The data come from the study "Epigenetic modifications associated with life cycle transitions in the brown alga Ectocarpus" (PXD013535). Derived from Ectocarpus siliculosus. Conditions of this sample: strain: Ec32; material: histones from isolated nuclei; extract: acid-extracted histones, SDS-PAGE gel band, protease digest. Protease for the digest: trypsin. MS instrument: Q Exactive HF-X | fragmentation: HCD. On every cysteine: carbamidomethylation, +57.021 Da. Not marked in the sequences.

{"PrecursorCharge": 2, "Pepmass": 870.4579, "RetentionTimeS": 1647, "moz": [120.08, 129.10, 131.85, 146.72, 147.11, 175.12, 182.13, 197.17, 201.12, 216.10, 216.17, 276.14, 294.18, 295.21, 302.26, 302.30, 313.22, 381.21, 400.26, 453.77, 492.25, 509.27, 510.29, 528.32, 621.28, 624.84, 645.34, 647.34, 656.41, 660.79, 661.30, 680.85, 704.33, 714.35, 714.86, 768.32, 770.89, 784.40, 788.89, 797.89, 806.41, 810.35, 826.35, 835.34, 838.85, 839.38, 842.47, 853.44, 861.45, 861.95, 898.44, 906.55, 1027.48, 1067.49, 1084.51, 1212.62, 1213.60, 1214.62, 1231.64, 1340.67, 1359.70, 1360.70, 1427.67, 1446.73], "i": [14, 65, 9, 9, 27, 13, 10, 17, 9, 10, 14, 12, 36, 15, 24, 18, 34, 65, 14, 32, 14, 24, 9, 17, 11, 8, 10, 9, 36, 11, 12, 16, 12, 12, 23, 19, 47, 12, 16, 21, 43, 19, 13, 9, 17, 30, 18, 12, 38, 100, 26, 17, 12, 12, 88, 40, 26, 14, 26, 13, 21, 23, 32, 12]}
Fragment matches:
mz,ion
147.11,y1 +K
294.18,y2 +F
381.21,y3 +S
509.27,y4 +Q
784.40,y6 +QF
898.44,y7 +N
1027.48,y8 +E
1084.51,y9 +G
1212.62,y10 +K
1340.67,y11 +Q
714.35,y12++ +S
770.89,y13++ +L
806.41,y14++ +A
313.22,b3 +KAL
400.26,b4 +S
528.32,b5 +Q
656.41,b6 +K
842.47,b8 +GE
1231.64,b11 +NQF
1359.70,b12 +Q
1446.73,b13 +S
129.10,y1-H2O
492.25,y4-NH3
1067.49,y9-NH3
797.89,y14-NH3++
182.13,b2-H2O
295.21,b3-H2O
1214.62,b11-NH3
714.86,b13-H2O++
788.89,b14-NH3++
861.45,p-H2O++
861.95,p-NH3++
201.12,LS internal
216.10,SQ internal
276.14,QF internal
120.08,imm(F)
1360.70,b12 13C
Suggested sequence: KALSQKGENQFQSFK
Match confidence: 99%
PTMs: none
Elemental formula: C77H122N22O24
Bonds covered: 13 of 14
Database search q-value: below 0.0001
From protein: PsbP C-terminal domain-containing protein (Esi_0368_0002, D8LLI1)
Position in protein: 202-216
Measured neutral mass: 1738.901 Da